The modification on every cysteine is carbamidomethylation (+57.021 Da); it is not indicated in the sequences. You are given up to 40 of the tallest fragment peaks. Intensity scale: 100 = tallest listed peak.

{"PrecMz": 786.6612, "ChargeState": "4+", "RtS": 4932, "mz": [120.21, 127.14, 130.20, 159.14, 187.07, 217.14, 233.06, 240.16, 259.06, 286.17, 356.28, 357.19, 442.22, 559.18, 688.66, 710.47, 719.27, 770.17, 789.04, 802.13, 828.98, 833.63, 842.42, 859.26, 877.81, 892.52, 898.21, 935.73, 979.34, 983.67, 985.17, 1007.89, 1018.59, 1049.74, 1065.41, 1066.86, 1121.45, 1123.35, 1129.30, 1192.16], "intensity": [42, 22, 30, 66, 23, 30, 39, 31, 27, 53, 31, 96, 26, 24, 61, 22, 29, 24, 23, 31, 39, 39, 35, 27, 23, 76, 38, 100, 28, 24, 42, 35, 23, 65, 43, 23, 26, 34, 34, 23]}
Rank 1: VWAIVGNFQDGSWIPVVEKTEGKGGNEVK
Match confidence: 0.90
Modifications: none; Calculated monoisotopic mass: 3142.6087 Da; Precursor mass error: +2.2 ppm; Share of listed intensity explained: 49%; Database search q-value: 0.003; Neutral mass: 3142.616 Da; Stretches of unproven order: V1-W2, G6-N7, I14-K19, T20-K29
Fragment matches: 1018.59 y10, 842.42 y16++, 935.73 y17++, 979.34 y18++, 1007.89 y19++, 1065.41 y20++, 710.47 y20+++, 1129.30 y21++, 802.13 y22+++, 859.26 y24+++, 892.52 y25+++, 286.17 b2, 357.19 b3, 442.22 a4, 120.21 imm. F, 159.14 imm. W

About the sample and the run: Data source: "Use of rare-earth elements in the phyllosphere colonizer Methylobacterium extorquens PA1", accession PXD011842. The material is from Methylorubrum extorquens PA1. Peptides were produced with trypsin as the protease. Acquired on Orbitrap Fusion with HCD. Fragment masses are of low resolution, good to about 0.5 m/z.